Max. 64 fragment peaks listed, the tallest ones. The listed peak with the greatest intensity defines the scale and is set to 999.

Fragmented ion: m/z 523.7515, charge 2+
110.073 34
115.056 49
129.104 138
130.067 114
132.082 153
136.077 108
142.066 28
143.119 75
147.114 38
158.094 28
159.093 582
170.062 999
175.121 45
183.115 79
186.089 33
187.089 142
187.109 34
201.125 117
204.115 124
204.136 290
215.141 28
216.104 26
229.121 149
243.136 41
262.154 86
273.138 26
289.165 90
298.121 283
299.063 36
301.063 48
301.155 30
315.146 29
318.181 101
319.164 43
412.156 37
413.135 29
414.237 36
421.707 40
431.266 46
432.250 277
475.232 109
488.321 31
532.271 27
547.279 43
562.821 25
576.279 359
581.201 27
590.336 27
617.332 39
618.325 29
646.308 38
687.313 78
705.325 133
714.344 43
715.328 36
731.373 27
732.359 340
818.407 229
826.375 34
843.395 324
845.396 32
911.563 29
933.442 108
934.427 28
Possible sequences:
* WQNADLN[Deamidated]GK [95%]
PTMs: deamidation on N7
Chemical formula: C45H67N13O16
Precursor mass error: +5.3 ppm
Matched intensity: 38%
Bonds covered: 6 of 8
Species: Homo sapiens
Measured neutral mass: 1045.488 Da
Identified fragments:
| m/z | ion |
|---|---|
| 129.10 | y1-H2O |
| 147.11 | y1 |
| 159.09 | imm. W |
| 187.11 | y2-NH3 |
| 204.14 | y2 |
| 298.12 | b2-NH3 |
| 301.16 | y3-H2O |
| 315.15 | b2 |
| 319.16 | y3 |
| 414.24 | y4-H2O |
| 421.71 | y8-H2O^2+ |
| 432.25 | y4 |
| 547.28 | y5 |
| 714.34 | y7-H2O |
| 715.33 | y7-NH3 |
| 732.36 | y7 |
| 843.40 | y8-NH3 |

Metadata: Sample species: Homo sapiens. Proteins were digested with trypsin. Acquired with HCD fragmentation.